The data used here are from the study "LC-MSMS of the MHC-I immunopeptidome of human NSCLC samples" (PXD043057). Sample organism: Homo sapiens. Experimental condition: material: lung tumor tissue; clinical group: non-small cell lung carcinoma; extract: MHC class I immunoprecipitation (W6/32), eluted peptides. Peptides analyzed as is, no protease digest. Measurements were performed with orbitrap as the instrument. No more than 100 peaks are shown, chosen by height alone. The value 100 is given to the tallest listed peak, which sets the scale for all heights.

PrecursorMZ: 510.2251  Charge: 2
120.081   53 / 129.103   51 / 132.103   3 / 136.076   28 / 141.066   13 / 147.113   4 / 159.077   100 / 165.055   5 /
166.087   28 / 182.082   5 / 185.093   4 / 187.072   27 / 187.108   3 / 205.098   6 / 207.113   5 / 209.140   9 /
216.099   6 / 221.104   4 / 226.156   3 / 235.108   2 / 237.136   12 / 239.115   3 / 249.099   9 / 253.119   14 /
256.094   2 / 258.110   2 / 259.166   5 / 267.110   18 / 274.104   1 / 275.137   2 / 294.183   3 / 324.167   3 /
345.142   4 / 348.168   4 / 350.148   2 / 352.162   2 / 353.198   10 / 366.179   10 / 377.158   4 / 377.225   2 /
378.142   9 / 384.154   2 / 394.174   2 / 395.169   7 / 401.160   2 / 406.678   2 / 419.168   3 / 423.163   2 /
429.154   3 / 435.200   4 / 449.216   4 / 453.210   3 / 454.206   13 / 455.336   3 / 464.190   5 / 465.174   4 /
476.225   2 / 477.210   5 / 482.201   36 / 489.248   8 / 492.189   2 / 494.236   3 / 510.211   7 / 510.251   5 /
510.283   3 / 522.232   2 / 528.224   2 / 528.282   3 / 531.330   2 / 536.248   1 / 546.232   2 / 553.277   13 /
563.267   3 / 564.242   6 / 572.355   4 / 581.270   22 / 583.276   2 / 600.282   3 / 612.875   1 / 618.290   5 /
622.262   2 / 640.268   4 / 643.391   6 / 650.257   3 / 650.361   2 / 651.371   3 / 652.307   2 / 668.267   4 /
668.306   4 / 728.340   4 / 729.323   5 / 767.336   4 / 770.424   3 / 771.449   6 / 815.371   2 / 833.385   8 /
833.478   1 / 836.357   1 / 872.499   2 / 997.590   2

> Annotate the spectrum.
120.081 imm F
159.077 a2
166.087 y1
187.072 b2
235.108 y2-H2O
253.119 y2
256.094 b3-H2O
274.104 b3
324.167 internal HVS
345.142 internal SQE
348.168 internal EHV-H2O
366.179 internal EHV
377.158 internal QEH-H2O
384.154 b4-H2O
395.169 internal QEH
453.210 internal EHVS
482.201 internal SQEH
489.248 y4
494.236 internal QEHV
600.282 y5-H2O
618.290 y5
640.268 a6
650.257 b6-H2O
668.267 b6
728.340 y6-H2O
729.323 y6-NH3
767.336 b7
815.371 y7-H2O
833.385 y7
836.357 b8-H2O

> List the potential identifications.
DASQEHVSF
Estimated confidence: very strong

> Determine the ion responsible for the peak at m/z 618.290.
The ion y5 gives the peak at m/z 618.290; it corresponds to the last 5 residues (EHVSF), charge 1+.

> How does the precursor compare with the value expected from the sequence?
The m/z calculates to 510.2251, so the error is +0.1 ppm.

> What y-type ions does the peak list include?
y1, y2, y4, y5 and y7.

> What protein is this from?
T-cell surface glycoprotein CD1c (CD1C, P29017), residues 20 to 28.